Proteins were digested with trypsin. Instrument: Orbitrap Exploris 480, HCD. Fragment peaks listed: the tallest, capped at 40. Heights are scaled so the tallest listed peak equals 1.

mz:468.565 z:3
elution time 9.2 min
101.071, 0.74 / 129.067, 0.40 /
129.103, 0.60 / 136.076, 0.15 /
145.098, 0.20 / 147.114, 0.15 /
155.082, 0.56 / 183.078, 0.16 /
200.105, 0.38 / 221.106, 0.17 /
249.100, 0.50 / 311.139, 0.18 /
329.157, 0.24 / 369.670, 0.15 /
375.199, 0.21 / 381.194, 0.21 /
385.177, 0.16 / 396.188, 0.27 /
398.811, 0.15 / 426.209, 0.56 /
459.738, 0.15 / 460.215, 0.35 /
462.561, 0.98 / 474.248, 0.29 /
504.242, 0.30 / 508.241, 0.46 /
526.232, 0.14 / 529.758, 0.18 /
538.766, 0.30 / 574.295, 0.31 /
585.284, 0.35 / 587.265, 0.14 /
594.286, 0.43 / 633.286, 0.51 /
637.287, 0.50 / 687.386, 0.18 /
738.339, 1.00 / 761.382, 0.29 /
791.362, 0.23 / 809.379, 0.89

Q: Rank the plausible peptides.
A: QAQESVKEEAER [99%]

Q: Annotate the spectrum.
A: 462.561 is precursor-H2O^3+ | 101.071 is a1 | 633.286 is y5 | 594.286 is y10-NH3^2+ | 200.105 is b2 | 504.242 is y4 | 538.766 is y9^2+ | 761.382 is y6 | 474.248 is y8^2+ | 375.199 is y3 | 381.194 is y6^2+ | 529.758 is y9-H2O^2+ | 311.139 is b3-NH3 | 183.078 is b2-NH3 | 526.232 is b5-H2O

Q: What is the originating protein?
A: Small ribosomal subunit protein uS2 (rpsB, A0A6N7IQY3, Desulfofundulus thermobenzoicus), residues 75 to 86; the same sequence is also encoded elsewhere (other genes: 1).

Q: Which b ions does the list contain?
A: b2.